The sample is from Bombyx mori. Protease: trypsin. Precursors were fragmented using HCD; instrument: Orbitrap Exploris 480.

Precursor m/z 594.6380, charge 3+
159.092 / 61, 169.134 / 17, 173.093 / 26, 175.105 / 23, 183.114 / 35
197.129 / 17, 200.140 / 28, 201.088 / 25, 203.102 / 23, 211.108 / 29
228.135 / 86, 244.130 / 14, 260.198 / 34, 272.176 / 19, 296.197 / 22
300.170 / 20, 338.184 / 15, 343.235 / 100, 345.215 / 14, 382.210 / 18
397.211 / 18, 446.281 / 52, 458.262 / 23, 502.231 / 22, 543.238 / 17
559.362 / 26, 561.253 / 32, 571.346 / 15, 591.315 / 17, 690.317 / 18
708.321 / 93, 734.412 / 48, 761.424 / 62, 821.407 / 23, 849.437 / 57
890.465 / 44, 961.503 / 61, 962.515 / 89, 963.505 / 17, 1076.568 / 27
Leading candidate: TTDKDFIAESDIWLK
Confidence in the match: confident
Elemental formula: C81H124N18O27
Theoretical neutral mass: 1780.8883 Da
Matched intensity: 48%
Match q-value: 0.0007
Residues whose order the peaks leave open: D3-D5, S10-D11, L14-K15
Ion assignments:
m/z 159.09: imm. W
m/z 173.09: internal AE-28
m/z 201.09: internal AE
m/z 203.10: b2
m/z 244.13: internal DK
m/z 260.20: y2
m/z 272.18: internal IW-28
m/z 300.17: internal IW
m/z 446.28: y3
m/z 502.23: internal SDIW
m/z 543.24: b5-18
m/z 559.36: y4
m/z 561.25: b5
m/z 690.32: b6-18
m/z 708.32: b6
m/z 761.42: y6
m/z 821.41: b7
m/z 890.47: y7
m/z 961.50: y8